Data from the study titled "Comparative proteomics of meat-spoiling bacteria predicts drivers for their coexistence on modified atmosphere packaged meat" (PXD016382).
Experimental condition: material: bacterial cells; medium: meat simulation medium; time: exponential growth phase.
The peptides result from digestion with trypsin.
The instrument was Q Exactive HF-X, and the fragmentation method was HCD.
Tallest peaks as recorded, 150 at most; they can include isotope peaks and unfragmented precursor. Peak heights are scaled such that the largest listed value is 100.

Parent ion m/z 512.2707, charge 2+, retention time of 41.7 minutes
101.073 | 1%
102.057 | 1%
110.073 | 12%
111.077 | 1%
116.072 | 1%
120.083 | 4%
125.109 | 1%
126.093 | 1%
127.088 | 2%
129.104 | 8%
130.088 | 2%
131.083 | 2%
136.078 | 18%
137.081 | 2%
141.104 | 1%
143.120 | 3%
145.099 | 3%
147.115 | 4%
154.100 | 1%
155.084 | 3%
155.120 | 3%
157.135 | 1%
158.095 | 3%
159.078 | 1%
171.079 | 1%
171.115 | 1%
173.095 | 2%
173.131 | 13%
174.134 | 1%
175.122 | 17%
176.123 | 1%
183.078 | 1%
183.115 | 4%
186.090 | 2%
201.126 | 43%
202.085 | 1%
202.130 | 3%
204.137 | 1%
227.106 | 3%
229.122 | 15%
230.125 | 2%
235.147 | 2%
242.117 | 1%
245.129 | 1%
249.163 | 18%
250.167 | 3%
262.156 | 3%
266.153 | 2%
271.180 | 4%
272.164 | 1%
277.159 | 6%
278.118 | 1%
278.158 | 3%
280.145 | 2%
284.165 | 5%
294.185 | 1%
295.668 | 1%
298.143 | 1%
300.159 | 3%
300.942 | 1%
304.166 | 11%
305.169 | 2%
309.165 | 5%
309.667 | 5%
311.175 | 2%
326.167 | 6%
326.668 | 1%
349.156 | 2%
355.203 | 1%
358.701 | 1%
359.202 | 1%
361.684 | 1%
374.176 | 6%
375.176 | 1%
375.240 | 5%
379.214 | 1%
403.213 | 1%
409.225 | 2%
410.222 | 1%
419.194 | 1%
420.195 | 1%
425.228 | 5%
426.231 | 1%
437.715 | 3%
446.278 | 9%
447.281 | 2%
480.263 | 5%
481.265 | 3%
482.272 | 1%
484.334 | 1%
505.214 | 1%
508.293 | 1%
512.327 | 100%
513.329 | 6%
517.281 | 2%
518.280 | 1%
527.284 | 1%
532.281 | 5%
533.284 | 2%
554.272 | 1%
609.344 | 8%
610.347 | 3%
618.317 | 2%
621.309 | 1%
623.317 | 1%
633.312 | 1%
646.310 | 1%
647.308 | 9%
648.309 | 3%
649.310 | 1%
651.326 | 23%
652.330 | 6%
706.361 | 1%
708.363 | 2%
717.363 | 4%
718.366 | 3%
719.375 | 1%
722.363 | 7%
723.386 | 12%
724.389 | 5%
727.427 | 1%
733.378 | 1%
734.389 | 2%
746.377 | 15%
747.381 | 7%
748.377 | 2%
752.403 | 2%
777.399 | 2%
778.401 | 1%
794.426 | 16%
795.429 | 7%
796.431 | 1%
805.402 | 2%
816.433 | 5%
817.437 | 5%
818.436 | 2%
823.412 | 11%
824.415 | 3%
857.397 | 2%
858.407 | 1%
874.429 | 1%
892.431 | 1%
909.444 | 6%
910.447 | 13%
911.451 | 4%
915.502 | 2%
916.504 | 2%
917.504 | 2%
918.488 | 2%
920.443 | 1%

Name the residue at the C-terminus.
Lysine, written K.

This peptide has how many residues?
9 residues in total.

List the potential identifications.
LSTAPEFMK
Assignment confidence: almost certain, 99%

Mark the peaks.
201.126 [b2], 651.326 [y5], 746.377 [b7], 910.447 [y8], 173.131 [a2], 823.412 [y7], 129.104 [y1-H2O], 722.363 [y6], 747.381 [b7 13C], 652.330 [y5 13C], 326.167 [y5++], 374.176 [internal-PEF], 425.228 [y3], 284.165 [b3-H2O], 147.115 [y1], 911.451 [y8 13C], 120.083 [immonium F], 183.115 [b2-H2O], 824.415 [y7 13C], 278.158 [y2], 202.130 [b2 13C], 130.088 [y1-NH3], 805.402 [y7-H2O], 326.668 [y5++ 13C], 892.431 [y8-H2O], 554.272 [y4], 375.176 [internal-PEF 13C], 633.312 [y5-H2O], 174.134 [a2 13C], 102.057 [immonium E], 426.231 [y3 13C], 361.684 [y6++], 355.203 [b4-H2O], 298.143 [internal-APE]
Probable co-eluting peptide: DLANYAISR [z=2] - 175.122 [y1], 229.122 [b2], 262.156 [y2], 300.159 [b3], 375.240 [y3], 446.278 [y4], 609.344 [y5], 648.309 [b6], 723.386 [y6], 794.426 [y7]